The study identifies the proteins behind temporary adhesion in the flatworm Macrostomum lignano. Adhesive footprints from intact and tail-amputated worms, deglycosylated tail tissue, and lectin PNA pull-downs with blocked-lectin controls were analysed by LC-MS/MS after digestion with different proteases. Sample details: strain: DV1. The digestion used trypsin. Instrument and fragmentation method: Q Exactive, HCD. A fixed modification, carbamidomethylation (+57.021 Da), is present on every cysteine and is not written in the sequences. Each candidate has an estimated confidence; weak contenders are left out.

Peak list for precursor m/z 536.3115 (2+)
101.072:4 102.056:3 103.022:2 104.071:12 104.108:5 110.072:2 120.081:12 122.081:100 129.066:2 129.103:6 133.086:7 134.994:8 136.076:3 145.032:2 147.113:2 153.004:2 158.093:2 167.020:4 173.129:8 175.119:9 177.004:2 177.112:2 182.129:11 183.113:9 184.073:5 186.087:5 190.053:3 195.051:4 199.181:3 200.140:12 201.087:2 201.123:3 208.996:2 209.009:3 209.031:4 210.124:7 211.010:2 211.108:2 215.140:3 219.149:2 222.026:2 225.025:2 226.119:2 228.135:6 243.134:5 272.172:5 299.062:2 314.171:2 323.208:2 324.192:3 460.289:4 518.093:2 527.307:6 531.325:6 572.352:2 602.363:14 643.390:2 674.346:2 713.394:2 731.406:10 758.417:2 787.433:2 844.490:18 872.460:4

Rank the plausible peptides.
QVLEAATALR [near certain]

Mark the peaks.
844.490 (y(8)), 602.363 (y(6)), 200.140 (a(2)), 731.406 (y(7)), 175.119 (y(1)), 210.124 (b(2)-H2O), 531.325 (y(5)), 228.135 (b(2)), 527.307 (p-H2O 2+), 460.289 (y(4)), 101.072 (a(1)), 324.192 (b(3)-NH3), 102.056 (imm E), 323.208 (b(3)-H2O), 211.108 (b(2)-NH3), 314.171 (internal-LEA), 158.093 (y(1)-NH3)
Probably mixed in: SLNDALNVAR, charge 2, m/z 536.79; its peaks: 201.123 (b(2)), 572.352 (y(5)), 643.390 (y(6)), 758.417 (y(7)), 872.460 (y(8))